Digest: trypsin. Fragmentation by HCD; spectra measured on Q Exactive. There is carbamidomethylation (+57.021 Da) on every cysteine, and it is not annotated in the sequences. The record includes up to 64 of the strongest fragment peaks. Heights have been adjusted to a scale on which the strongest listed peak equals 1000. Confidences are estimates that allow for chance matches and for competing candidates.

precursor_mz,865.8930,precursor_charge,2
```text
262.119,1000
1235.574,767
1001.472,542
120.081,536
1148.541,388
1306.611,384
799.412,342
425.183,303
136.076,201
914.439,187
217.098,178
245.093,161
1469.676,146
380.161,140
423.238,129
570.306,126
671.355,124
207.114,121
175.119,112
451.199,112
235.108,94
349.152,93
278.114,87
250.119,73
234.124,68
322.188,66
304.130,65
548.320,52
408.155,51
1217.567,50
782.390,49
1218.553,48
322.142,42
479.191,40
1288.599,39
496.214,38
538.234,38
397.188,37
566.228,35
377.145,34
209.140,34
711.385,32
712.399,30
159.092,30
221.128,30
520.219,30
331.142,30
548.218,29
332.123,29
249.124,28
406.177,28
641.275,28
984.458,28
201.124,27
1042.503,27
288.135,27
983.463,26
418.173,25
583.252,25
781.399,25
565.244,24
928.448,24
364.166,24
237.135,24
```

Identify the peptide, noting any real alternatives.
FNYASFSDQTFTFR
Probability: 0.99

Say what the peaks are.
b2 = 262.119, y10 = 1235.574, y8 = 1001.472, immonium F = 120.081, y9 = 1148.541, y11 = 1306.611, y6 = 799.412, b3 = 425.183, immonium Y = 136.076, y7 = 914.439, b2-NH3 = 245.093, y12 = 1469.676, y3 = 423.238, y4 = 570.306, y5 = 671.355, internal-YA-CO = 207.114, y1 = 175.119, internal-YA = 235.108, internal-NYA = 349.152, internal-NY = 278.114, internal-NY-CO = 250.119, a2 = 234.124, y2 = 322.188, internal-YAS-H2O = 304.130, b3-NH3 = 408.155, y10-H2O = 1217.567, y6-NH3 = 782.390, y10-NH3 = 1218.553, internal-YAS = 322.142, b4-NH3 = 479.191, y11-H2O = 1288.599, a3 = 397.188, b5-NH3 = 566.228, internal-TF-CO = 221.128, internal-TF = 249.124, y8-H2O iso1 = 984.458, y8-H2O = 983.463, b5 = 583.252, y6-H2O = 781.399, b5-H2O = 565.244

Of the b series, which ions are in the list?
b2, b3 and b5.

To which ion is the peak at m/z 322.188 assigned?
The peak at m/z 322.188 is the ion y2, which here means the last 2 residues (FR), charge 1+.